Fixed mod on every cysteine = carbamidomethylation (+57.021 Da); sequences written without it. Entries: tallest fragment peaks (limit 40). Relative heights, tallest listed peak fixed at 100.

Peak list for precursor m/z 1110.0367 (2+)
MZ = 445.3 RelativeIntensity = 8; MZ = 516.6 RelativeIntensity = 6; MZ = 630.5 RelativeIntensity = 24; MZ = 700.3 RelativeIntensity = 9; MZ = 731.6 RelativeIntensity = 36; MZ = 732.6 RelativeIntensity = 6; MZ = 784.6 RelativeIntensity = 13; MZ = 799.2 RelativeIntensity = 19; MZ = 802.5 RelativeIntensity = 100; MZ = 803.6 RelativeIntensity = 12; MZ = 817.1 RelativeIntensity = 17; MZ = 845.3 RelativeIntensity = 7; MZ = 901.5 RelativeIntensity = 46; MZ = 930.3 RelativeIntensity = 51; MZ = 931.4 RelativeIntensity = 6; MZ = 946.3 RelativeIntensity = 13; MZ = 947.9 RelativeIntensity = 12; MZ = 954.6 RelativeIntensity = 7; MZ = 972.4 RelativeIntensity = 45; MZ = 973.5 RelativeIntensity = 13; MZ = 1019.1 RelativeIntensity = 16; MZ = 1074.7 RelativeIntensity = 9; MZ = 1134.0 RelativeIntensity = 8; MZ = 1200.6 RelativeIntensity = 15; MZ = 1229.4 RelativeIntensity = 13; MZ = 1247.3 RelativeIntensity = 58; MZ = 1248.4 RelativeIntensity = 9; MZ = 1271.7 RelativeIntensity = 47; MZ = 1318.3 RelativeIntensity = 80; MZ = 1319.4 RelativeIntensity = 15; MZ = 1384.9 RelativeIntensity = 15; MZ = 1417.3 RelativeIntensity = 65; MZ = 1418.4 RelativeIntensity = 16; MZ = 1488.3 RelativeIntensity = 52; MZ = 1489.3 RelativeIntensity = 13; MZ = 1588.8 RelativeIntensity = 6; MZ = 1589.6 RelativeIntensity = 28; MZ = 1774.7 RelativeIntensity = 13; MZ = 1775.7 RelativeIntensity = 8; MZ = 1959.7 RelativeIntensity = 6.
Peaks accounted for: y4 at 445.3; y6 +NA at 630.5; y7 +T at 731.6; y8 +A at 802.5; y9 +V at 901.5; y10 +A at 972.4; y12 +DI at 1200.6; y13 +A at 1271.7; y14 +I at 1384.9; b10 at 1019.1; b12 +DI at 1247.3; b13 +A at 1318.3; b14 +V at 1417.3; b15 +A at 1488.3; b16 +T at 1589.6; b18 +NA at 1774.7; b20 +GQ at 1959.7; y10-18 at 954.6; b8-18 at 817.1; b9-18 at 930.3; b12-18 at 1229.4; y7 M+1 at 732.6; y8 M+1 at 803.6; b9-18 M+1 at 931.4; y10 M+1 at 973.5; b12 M+1 at 1248.4; b13 M+1 at 1319.4; b14 M+1 at 1418.4; b15 M+1 at 1489.3; b18 M+1 at 1775.7
Candidate: (+27.99)-SGETEDSTIADIAVATNAGQIK (fair, 75%)
Neutral mass: 2218.059 Da

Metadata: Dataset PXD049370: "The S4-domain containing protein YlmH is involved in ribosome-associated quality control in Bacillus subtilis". The sample analysed here came from Bacillus subtilis subsp. subtilis str. 168. Sample details: strain: 168; material: cells; medium: LB; extract: anti-FLAG affinity pull-down, in-gel tryptic digest. The peptides result from digestion with trypsin. Analysis was carried out on Q Exactive Plus. Expect fragment mass errors of up to 0.5 m/z.